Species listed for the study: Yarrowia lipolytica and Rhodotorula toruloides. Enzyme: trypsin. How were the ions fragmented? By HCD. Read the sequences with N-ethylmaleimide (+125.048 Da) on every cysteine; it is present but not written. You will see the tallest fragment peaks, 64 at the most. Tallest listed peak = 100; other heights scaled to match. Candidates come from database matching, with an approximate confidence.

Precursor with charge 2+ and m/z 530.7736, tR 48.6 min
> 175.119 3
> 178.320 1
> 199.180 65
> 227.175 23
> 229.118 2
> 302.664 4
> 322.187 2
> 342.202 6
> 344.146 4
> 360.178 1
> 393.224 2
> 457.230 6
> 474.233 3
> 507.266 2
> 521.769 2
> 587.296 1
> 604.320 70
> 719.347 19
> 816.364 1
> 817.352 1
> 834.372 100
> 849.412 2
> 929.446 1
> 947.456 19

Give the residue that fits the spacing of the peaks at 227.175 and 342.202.
The observed gap, 115.027, agrees with the residue mass of aspartate (D), 115.027.

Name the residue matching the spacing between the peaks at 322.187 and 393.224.
gap=71.037; residue=alanine (A); residue mass=71.037

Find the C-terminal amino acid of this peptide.
That is arginine (R).

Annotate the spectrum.
y1 +R 175.12; y2 +F 322.19; y3 +A 393.22; y4 +N 507.27; y5 +P 604.32; y5^2 302.66; y6 +D 719.35; y6^2 360.18; y7 +D 834.37; y8 +L 947.46; y8^2 474.23; b2 +LL 227.18; b3 +D 342.20; b4 +D 457.23; y5-NH3 587.30; y7-H2O 816.36; y7-NH3 817.35; y8-H2O 929.45; a2 199.18; precursor-H2O^2 521.77; internal LD 229.12; internal LDD 344.15

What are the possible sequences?
LLDDPNAFR - 99%

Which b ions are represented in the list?
b2, b3 and b4.

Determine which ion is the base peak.
m/z 834.372 is y7: the last 7 residues (DDPNAFR), charge 1+.

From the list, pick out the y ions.
y1, y2, y3, y4, y5, y6, y7 and y8.